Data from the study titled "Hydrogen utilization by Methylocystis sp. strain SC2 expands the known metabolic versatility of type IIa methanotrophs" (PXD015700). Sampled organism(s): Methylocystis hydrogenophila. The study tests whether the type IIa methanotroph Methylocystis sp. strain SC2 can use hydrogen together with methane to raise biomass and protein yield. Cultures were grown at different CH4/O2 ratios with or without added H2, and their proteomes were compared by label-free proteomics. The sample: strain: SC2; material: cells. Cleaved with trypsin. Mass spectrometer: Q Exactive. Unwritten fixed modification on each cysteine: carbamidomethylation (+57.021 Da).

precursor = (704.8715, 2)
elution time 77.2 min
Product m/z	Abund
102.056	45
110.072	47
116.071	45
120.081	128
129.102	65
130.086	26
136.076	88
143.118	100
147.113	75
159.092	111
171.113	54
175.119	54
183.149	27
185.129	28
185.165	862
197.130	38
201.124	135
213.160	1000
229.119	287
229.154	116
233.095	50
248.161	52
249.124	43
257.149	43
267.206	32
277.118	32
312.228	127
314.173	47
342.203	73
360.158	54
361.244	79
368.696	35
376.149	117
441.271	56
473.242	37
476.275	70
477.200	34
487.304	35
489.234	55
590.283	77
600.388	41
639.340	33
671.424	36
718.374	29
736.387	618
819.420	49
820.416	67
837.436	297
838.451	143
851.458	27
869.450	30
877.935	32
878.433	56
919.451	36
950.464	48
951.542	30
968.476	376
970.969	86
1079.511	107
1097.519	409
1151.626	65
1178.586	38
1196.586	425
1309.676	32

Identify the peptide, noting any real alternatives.
VLVEMTPYDLTK
Confidence: confident

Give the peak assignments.
immonium E = 102.06 | y1-H2O+ = 129.10 | y1-NH3+ = 130.09 | immonium Y = 136.08 | y1+ = 147.11 | a2+ = 185.17 | int(VE-CO) = 201.12 | b2+ = 213.16 | int(VE) = 229.12 | int(MT) = 233.10 | y2+ = 248.16 | b3+ = 312.23 | int(LVE) = 342.20 | int(VEM) = 360.16 | y3+ = 361.24 | y6++ = 368.70 | int(PYD) = 376.15 | b4+ = 441.27 | int(LVEM) = 473.24 | y4+ = 476.28 | int(TPYD) = 477.20 | int(PYDL) = 489.23 | y10-NH3++ = 590.28 | y5+ = 639.34 | y6-H2O+ = 718.37 | y6+ = 736.39 | y7-H2O+ = 819.42 | y7-NH3+ = 820.42 | y7+ = 837.44 | y8-H2O+ = 950.46 | y8+ = 968.48 | y9-H2O+ = 1079.51 | y9+ = 1097.52 | y10-H2O+ = 1178.59 | y10+ = 1196.59 | y11+ = 1309.68

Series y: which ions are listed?
y1, y2, y3, y4, y5, y6, y7, y8, y9, y10 and y11.

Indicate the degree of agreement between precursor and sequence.
Error in ppm: -2.5 (calculated m/z 704.8733).

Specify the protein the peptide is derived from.
Translation initiation factor IF-1 (infA, A0A9W6GTP0, Methylocystis echinoides), residues 53 to 64; it is shared, with other genes numbering 1.